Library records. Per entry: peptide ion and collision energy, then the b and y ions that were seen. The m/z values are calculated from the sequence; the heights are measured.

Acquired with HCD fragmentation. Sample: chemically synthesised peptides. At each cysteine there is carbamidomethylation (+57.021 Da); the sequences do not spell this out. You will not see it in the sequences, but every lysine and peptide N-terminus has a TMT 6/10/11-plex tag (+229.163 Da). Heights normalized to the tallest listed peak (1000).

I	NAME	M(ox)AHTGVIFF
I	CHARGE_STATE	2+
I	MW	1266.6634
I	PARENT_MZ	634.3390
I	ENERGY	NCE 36
# m/z (Th);abundance;ion
166.086;50;y1
313.155;130;y2
343.678;230;b4 2+
372.189;1000;b5 2+
377.206;30;b1
421.723;680;b6 2+
448.243;50;b2
478.265;70;b7 2+
585.302;150;b3
686.349;30;b4
743.371;120;b5
842.439;160;b6
955.523;30;b7
END

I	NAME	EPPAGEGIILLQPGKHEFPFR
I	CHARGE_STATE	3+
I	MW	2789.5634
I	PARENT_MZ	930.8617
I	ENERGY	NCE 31
# m/z (Th);abundance;ion
175.119;119;y1
359.213;1000;b1
419.240;153;y3
456.266;85;b2
566.309;220;y4
624.355;68;b4
672.375;475;y9 2+
681.377;51;b5
695.351;68;y5
736.404;119;y10 2+
792.946;153;y11 2+
810.419;119;b6
832.410;102;y6
849.488;153;y12 2+
867.441;407;b7
906.030;85;y13 2+
980.088;85;b15 2+
980.525;339;b8
991.083;119;y15 2+
1048.617;51;b16 2+
1084.115;68;y17 2+
1093.609;220;b9
1113.138;203;b17 2+
1168.160;119;y19 2+
1186.673;119;b18 2+
1206.693;186;b10
1216.686;949;y20 2+
1308.733;85;b20 2+
1319.777;186;b11
1343.742;712;y9
1447.836;85;b12
1471.801;153;y10
1584.885;102;y11
1697.969;51;y12
END

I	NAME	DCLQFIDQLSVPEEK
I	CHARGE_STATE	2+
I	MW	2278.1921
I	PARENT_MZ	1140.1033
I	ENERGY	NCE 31
# m/z (Th);abundance;ion
345.197;60;b1
376.276;150;y1
505.228;30;b2
505.318;90;y2
618.312;80;b3
731.414;1000;y4
746.370;210;b4
830.482;80;y5
893.439;210;b5
917.514;230;y6
1006.523;170;b6
1030.598;70;y7
1121.550;320;b7
1158.657;140;y8
1249.608;100;b8
1273.684;130;y9
1362.693;130;b9
1386.768;70;y10
1449.724;140;b10
1533.836;60;y11
1548.793;210;b11
1661.895;20;y12
END

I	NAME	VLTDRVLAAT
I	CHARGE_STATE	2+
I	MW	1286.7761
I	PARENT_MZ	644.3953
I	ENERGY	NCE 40
# m/z (Th);abundance;ion
120.066;230;y1
191.103;162;y2
329.239;973;b1
407.753;1000;b5 2+
442.323;635;b2
457.287;243;b6 2+
513.829;446;b7 2+
543.370;392;b3
549.348;487;b8 2+
584.866;297;b9 2+
630.393;986;y6
658.397;729;b4
745.420;149;y7
814.498;41;b5
846.468;176;y8
913.567;68;b6
959.552;635;y9
END

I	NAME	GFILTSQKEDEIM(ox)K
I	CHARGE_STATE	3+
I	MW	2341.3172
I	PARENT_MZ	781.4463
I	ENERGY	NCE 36
# m/z (Th);abundance;ion
287.192;200;b1
376.276;340;y1
434.260;440;b2
523.311;70;y2
547.344;470;b3
636.395;60;y3
660.428;360;b4
667.416;180;b8 2+
683.886;30;y7 2+
731.937;220;b9 2+
747.916;30;y8 2+
761.476;210;b5
765.438;130;y4
789.451;1000;b10 2+
791.432;40;y9 2+
848.508;80;b6
853.972;500;b11 2+
880.465;60;y5
898.497;60;y11 2+
910.514;230;b12 2+
955.039;30;y12 2+
976.567;90;b7
984.032;70;b13 2+
1009.507;50;y6
1028.574;20;y13 2+
1577.894;50;b10
1706.937;20;b11
END

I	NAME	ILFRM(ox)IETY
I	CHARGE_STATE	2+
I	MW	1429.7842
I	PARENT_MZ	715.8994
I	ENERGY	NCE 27
# m/z (Th);abundance;ion
182.081;150;y1
283.129;400;y2
343.254;560;b1
380.258;160;b4 2+
412.171;80;y3
453.775;110;b5 2+
456.338;260;b2
510.317;110;b6 2+
574.839;1000;b7 2+
603.407;120;b3
625.362;980;b8 2+
759.508;130;b4
828.392;50;y6
975.460;110;y7
1019.627;80;b6
1088.544;440;y8
1148.670;120;b7
END

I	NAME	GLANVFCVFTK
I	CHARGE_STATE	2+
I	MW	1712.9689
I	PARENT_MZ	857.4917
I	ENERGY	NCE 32
# m/z (Th);abundance;ion
287.192;360;b1
376.276;820;y1
400.276;720;b2
471.313;700;b3
477.323;730;y2
585.356;990;b4
624.392;890;y3
684.424;1000;b5
723.460;370;y4
831.493;550;b6
883.491;620;y5
991.523;420;b7
1030.559;930;y6
1090.592;420;b8
1129.628;230;y7
1237.660;280;b9
1243.671;320;y8
1314.708;290;y9
1338.708;180;b10
1427.792;70;y10
END

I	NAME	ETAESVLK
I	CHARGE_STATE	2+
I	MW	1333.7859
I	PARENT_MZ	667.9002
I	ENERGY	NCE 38
# m/z (Th);abundance;ion
359.213;850;b1
376.276;1000;y1
460.260;440;b2
489.360;760;y2
531.298;360;b3
588.428;260;y3
660.340;730;b4
675.460;570;y4
747.372;840;b5
804.503;270;y5
846.441;630;b6
875.540;270;y6
959.525;390;b7
976.588;340;y7
END

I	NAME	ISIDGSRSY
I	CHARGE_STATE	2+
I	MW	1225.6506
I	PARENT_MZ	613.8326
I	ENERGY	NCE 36
# m/z (Th);abundance;ion
182.081;80;y1
269.113;100;y2
343.254;200;b1
425.214;20;y3
430.286;170;b2
479.780;170;b7 2+
523.296;70;b8 2+
543.370;150;b3
569.268;1000;y5
658.397;710;b4
684.295;150;y6
715.419;130;b5
797.379;60;y7
802.451;140;b6
884.411;370;y8
END

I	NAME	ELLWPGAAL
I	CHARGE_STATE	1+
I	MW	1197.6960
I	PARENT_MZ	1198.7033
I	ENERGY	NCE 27
# m/z (Th);abundance;ion
359.213;40;b1
428.250;110;y5
472.297;110;b2
585.381;490;b3
614.330;90;y6
771.460;1000;b4
868.513;20;b5
925.534;30;b6
996.572;120;b7
1067.609;90;b8
END

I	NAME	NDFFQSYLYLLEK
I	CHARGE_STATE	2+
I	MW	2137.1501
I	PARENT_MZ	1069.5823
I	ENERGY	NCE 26
# m/z (Th);abundance;ion
344.213;230;b1
376.276;790;y1
459.240;1000;b2
505.318;340;y2
606.308;380;b3
618.402;480;y3
731.486;440;y4
753.377;290;b4
881.435;400;b5
894.550;460;y5
968.468;220;b6
1007.634;270;y6
1131.531;240;b7
1170.697;110;y7
1244.615;280;b8
1257.729;290;y8
1385.788;130;y9
1407.678;200;b9
1520.762;180;b10
1679.925;120;y11
1762.889;110;b12
END

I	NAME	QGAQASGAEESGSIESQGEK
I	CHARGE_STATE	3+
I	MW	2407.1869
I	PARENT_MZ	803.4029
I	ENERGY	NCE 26
# m/z (Th);abundance;ion
376.276;440;y1
486.287;80;b3
505.318;220;y2
562.340;1000;y3
614.346;170;b4
625.825;70;y10 2+
685.383;220;b5
690.398;370;y4
772.415;310;b6
777.430;670;y5
829.437;140;b7
900.474;280;b8
906.473;770;y6
1019.557;130;y7
1029.516;240;b9
1158.559;220;b10
1163.611;90;y9
1245.591;130;b11
1250.643;100;y10
END

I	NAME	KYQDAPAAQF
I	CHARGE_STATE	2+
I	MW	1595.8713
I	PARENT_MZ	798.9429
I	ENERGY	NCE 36
# m/z (Th);abundance;ion
166.086;69;y1
294.145;52;y2
532.811;741;b5 2+
581.337;500;b6 2+
587.428;207;b1
616.856;931;b7 2+
652.374;396;b8 2+
716.403;155;b9 2+
750.491;86;b2
878.550;103;b3
993.577;1000;b4
1064.614;379;b5
1161.667;52;b6
1232.704;155;b7
1303.741;103;b8
END

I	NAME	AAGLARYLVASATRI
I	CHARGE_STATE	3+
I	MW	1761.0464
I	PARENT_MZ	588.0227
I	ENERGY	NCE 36
# m/z (Th);abundance;ion
301.207;333;b1
385.248;1000;b6 2+
429.266;167;b3
466.779;167;b7 2+
523.321;333;b8 2+
542.350;667;b4
547.320;500;y5
572.856;500;b9 2+
608.374;333;b10 2+
613.387;333;b5
618.357;833;y6
651.890;667;b11 2+
687.409;833;b12 2+
717.425;667;y7
731.430;333;y14 2+
737.933;333;b13 2+
830.509;333;y8
993.573;500;y9
END